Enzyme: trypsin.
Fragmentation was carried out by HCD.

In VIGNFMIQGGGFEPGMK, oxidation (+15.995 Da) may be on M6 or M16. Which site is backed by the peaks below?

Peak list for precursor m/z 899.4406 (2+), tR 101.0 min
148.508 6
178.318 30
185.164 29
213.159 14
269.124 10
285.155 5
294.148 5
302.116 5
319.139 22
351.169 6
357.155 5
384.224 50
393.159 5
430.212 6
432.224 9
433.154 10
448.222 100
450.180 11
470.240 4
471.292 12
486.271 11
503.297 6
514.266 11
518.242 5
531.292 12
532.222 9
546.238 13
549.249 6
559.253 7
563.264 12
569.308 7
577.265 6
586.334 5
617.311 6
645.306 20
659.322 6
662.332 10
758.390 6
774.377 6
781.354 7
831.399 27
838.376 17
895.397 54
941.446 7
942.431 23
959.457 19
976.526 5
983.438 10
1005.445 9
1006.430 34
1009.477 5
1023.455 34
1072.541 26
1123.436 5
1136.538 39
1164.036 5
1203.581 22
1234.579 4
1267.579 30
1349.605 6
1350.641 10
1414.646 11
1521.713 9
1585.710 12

The peptide is VIGNFMIQGGGFEPGM[+15.9949]K, with the modification on M16. Modification at M16 explains y4 at 448.222, y9 at 895.397 and y11 at 1136.538; modification at M6 does not.

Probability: 99%
Fragment annotation: 185.16 -> a2, 213.16 -> b2, 285.16 -> int IGN, 294.15 -> y2, 302.12 -> int PGM[+15.9949], 319.14 -> int GNF, 351.17 -> y3, 384.22 -> b4, 393.16 -> int NFM, 430.21 -> y4-18, 432.22 -> int IGNF, 448.22 -> y4, 450.18 -> int GNFM, 503.30 -> a5, 514.27 -> b5-17, 531.29 -> b5, 559.25 -> y5-18, 577.27 -> y5, 645.31 -> b6-17, 662.33 -> b6, 758.39 -> b7-17, 774.38 -> y8-64, 781.35 -> y7, 831.40 -> y9-64, 838.38 -> y8, 895.40 -> y9, 959.46 -> y10-64, 1005.45 -> y10-18, 1006.43 -> y10-17, 1023.46 -> y10, 1072.54 -> y11-64, 1136.54 -> y11, 1203.58 -> y12-64, 1267.58 -> y12, 1350.64 -> b13, 1414.65 -> y13, 1521.71 -> y15-64, 1585.71 -> y15